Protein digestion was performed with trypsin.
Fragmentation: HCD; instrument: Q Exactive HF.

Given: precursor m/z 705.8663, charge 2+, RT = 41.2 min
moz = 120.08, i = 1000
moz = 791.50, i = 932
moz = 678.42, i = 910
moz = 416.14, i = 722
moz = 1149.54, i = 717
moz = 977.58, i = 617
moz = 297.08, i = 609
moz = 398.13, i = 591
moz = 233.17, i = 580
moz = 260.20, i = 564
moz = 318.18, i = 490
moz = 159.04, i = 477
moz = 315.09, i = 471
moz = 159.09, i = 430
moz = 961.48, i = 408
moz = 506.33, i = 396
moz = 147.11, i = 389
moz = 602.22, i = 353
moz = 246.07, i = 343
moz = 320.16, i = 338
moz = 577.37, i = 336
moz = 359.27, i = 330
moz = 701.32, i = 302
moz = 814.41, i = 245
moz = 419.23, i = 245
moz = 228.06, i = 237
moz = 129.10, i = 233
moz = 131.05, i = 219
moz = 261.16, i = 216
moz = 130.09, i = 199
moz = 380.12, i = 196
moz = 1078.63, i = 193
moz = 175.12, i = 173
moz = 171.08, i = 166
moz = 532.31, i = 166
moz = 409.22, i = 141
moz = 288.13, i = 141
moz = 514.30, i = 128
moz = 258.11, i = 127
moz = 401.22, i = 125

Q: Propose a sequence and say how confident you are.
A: (carb)-DSSTWLTAFVLK
Match probability: 0.90

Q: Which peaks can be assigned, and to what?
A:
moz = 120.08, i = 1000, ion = immonium F
moz = 791.50, i = 932, ion = y7
moz = 678.42, i = 910, ion = y6
moz = 416.14, i = 722, ion = b4-H2O
moz = 1149.54, i = 717, ion = none
moz = 977.58, i = 617, ion = y8
moz = 297.08, i = 609, ion = none
moz = 398.13, i = 591, ion = none
moz = 233.17, i = 580, ion = none
moz = 260.20, i = 564, ion = y2
moz = 318.18, i = 490, ion = int AFV
moz = 159.04, i = 477, ion = b1
moz = 315.09, i = 471, ion = b3-H2O
moz = 159.09, i = 430, ion = immonium W
moz = 961.48, i = 408, ion = none
moz = 506.33, i = 396, ion = y4
moz = 147.11, i = 389, ion = y1
moz = 602.22, i = 353, ion = b5-H2O
moz = 246.07, i = 343, ion = b2
moz = 320.16, i = 338, ion = int TAF
moz = 577.37, i = 336, ion = y5
moz = 359.27, i = 330, ion = y3
moz = 701.32, i = 302, ion = none
moz = 814.41, i = 245, ion = none
moz = 419.23, i = 245, ion = int TAFV
moz = 228.06, i = 237, ion = b2-H2O
moz = 129.10, i = 233, ion = y1-H2O
moz = 131.05, i = 219, ion = a1
moz = 261.16, i = 216, ion = none
moz = 130.09, i = 199, ion = y1-NH3
moz = 380.12, i = 196, ion = none
moz = 1078.63, i = 193, ion = y9
moz = 175.12, i = 173, ion = none
moz = 171.08, i = 166, ion = none
moz = 532.31, i = 166, ion = none
moz = 409.22, i = 141, ion = none
moz = 288.13, i = 141, ion = int TW
moz = 514.30, i = 128, ion = none
moz = 258.11, i = 127, ion = none
moz = 401.22, i = 125, ion = int TWL

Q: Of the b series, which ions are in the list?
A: b1 and b2.

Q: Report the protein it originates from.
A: Complement C4-A (C4A, P0C0L4), residues 1073 to 1084.